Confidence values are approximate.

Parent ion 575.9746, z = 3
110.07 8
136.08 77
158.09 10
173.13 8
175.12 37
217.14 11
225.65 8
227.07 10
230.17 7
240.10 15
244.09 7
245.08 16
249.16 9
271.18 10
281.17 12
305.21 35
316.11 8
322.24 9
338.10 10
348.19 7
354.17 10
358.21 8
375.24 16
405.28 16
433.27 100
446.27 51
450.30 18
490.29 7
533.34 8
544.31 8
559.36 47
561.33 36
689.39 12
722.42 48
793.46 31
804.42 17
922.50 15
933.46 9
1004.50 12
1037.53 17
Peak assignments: 175.12 = y1 +R; 375.24 = y3 +SL; 446.27 = y4 +A; 559.36 = y5 +L; 722.42 = y6 +Y; 793.46 = y7 +A; 922.50 = y8 +E; 1037.53 = y9 +D; 433.27 = b1 +[TMTpro]-Q; 561.33 = b2 +Q; 689.39 = b3 +Q; 804.42 = b4 +D; 933.46 = b5 +E; 1004.50 = b6 +A; 158.09 = y1-NH3; 271.18 = y2-NH3; 358.21 = y3-NH3; 544.31 = b2-NH3; 405.28 = a1; 533.34 = a2; 227.07 = internal DE-H2O; 244.09 = internal QD; 245.08 = internal DE; 316.11 = internal DEA; 348.19 = internal AYL; 136.08 = immonium Y; 305.21 = tag ion
Rank 1: [TMTpro]-QQQDEAYLASLR
Reliability: 0.99
Calculated mass: 1724.9018 Da
Share of listed intensity explained: 84%
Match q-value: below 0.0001
From protein: FAS-associated factor 2 (FAF2, Q96CS3)
Position in protein: 291-302
Organism: Homo sapiens
Observed mass: 1724.902 Da
Order not shown by the fragments: S10-L11

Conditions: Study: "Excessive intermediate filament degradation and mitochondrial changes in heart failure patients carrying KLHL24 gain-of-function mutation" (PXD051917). This one is from Homo sapiens. Digested with trypsin. Instrument and fragmentation method: Orbitrap Exploris 480, HCD.